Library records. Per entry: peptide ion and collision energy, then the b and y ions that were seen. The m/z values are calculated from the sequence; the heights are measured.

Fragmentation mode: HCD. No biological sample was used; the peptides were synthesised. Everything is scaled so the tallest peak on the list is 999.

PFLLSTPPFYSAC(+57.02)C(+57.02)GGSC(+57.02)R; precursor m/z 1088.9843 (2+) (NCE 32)
175.119 40 y1
245.128 769 b2
358.213 839 b3
471.297 180 b4
536.225 40 y5
558.329 50 b5
696.255 40 y6
711.273 60 y12++
759.800 509 y13++
856.286 70 y7
927.323 60 y8
1014.355 160 y9
1177.418 110 y10
1324.487 60 y11
1421.540 200 y12
1518.592 999 y13
1619.640 120 y14
1706.672 210 y15
1819.756 50 y16

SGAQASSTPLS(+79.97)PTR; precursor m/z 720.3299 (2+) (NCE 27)
145.061 90 b2
175.119 40 y1
216.098 250 b3
344.156 380 b4
373.219 310 y3
415.194 440 b5
426.205 10 y7++
502.226 190 b6
540.218 100 y4
589.258 50 b7
612.785 100 y11++
648.303 30 y12++
690.305 120 b8
750.355 969 y6
851.402 320 y7
900.442 20 b10
938.434 470 y8
1025.466 999 y9
1096.503 679 y10

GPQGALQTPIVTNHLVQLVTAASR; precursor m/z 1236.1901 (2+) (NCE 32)
155.081 30 b2
175.119 90 y1
262.151 70 y2
283.140 210 b3
333.188 150 y3
340.162 80 b4
404.225 100 y4
411.199 210 b5
505.273 310 y5
524.283 250 b6
604.341 180 y6
652.341 170 b7
705.397 10 y13++
717.425 150 y7
753.389 260 b8
754.931 50 y14++
845.484 290 y8
859.999 240 y16++
910.523 120 y17++
944.552 260 y9
963.526 50 b10
974.552 50 y18++
1031.094 130 y19++
1057.636 190 y10
1062.594 60 b11
1066.613 40 y20++
1095.124 100 y21++
1159.153 20 y22++
1194.695 180 y11
1308.738 140 y12
1409.786 360 y13
1414.744 40 b14
1508.854 210 y14
1527.828 50 b15
1621.938 40 y15
1626.896 50 b16
1718.991 999 y16
1754.955 10 b17
1820.039 270 y17
1868.039 20 b18
1948.097 100 y18
1967.107 20 b19

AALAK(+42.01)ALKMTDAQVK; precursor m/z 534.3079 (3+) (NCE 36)
143.081 460 b2
147.113 360 y1
246.181 320 y2
256.166 200 b3
327.203 40 b4
374.240 70 y3
445.277 460 y4
460.747 120 y8++
497.308 90 b5
517.289 70 y9++
552.808 150 y10++
560.304 180 y5
568.345 40 b6
637.860 579 y11++
661.352 410 y6
673.379 999 y12++
729.921 500 y13++
765.440 180 y14++
792.392 619 y7
920.487 420 y8
1033.571 330 y9
1104.608 380 y10
1274.714 40 y11

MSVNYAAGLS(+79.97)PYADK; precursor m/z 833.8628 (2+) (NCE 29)
147.113 120 y1
219.080 310 b2
262.140 140 y2
318.148 60 b3
333.177 170 y3
432.191 270 b4
593.293 999 y5
595.254 220 b5
760.291 220 y6
930.397 579 y8
1001.434 529 y9
1072.471 599 y10
1235.534 280 y11
1349.577 120 y12
1448.646 70 y13

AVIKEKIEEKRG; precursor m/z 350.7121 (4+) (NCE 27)
171.113 70 b2
232.140 20 y2
245.143 30 y4++
360.235 90 y3
366.206 30 y6++
372.884 100 y9+++
410.579 679 y10+++
430.253 90 y7++
443.601 230 y11+++
489.278 80 y4
494.775 340 y8++
558.822 999 y9++
615.364 130 y10++
618.321 130 y5
731.405 120 y6
859.500 50 y7
988.542 50 y8

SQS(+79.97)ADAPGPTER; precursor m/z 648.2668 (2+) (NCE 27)
175.119 40 y1
216.098 260 b2
304.162 10 y2
328.672 30 y6++
364.190 20 y7++
383.096 30 b3
502.262 60 y4
559.283 80 y5
569.160 120 b5
604.751 10 y11++
640.197 30 b6
656.336 999 y6
727.373 320 y7
842.400 240 y8
913.437 150 y9
1080.436 210 y10

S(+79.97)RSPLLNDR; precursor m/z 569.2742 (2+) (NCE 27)
175.119 969 y1
290.146 60 y2
324.107 140 b2
364.208 70 y6++
404.189 90 y3
407.725 40 y7++
411.139 60 b3
485.775 999 y8++
517.273 100 y4
621.276 60 b5
727.410 420 y6
734.360 40 b6
814.442 529 y7
963.430 130 b8

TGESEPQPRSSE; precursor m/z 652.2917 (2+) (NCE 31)
148.060 20 y1
159.076 110 b2
235.092 10 y2
288.119 150 b3
375.151 70 b4
400.698 110 y7++
478.226 10 y4
504.194 90 b5
575.278 270 y5
703.337 30 y6
729.305 30 b7
800.390 999 y7
929.432 80 y8
1016.464 180 y9
1145.507 30 y10
1202.528 20 y11

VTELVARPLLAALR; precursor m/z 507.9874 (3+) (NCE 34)
175.119 90 y1
201.123 140 b2
330.166 40 b3
359.240 20 y3
377.253 10 y7++
430.277 40 y4
443.250 20 b4
455.303 30 y8++
490.822 220 y9++
540.356 420 y10++
543.361 30 y5
596.898 559 y11++
661.419 999 y12++
711.943 669 y13++
753.498 100 y7

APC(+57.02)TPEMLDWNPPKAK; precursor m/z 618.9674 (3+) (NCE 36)
147.113 120 y1
169.097 80 b2
218.150 80 y2
270.679 80 y5++
329.128 70 b3
346.245 60 y3
430.175 120 b4
443.298 260 y4
540.350 999 y5
654.393 160 y6
656.271 180 b6
713.363 30 y12++
787.311 120 b7
840.473 60 y7
955.500 120 y8
1015.422 90 b9
1068.584 30 y9
1199.624 20 y10

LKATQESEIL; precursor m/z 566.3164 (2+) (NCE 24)
132.102 290 y1
242.186 60 b2
245.186 230 y2
379.706 10 b7++
414.271 20 b4
444.227 230 b8++
461.261 10 y4
500.769 130 b9++
542.330 40 b5
590.303 20 y5
671.372 70 b6
718.362 10 y6
758.404 40 b7
887.447 999 b8
890.447 10 y8
1000.531 500 b9
1018.542 10 y9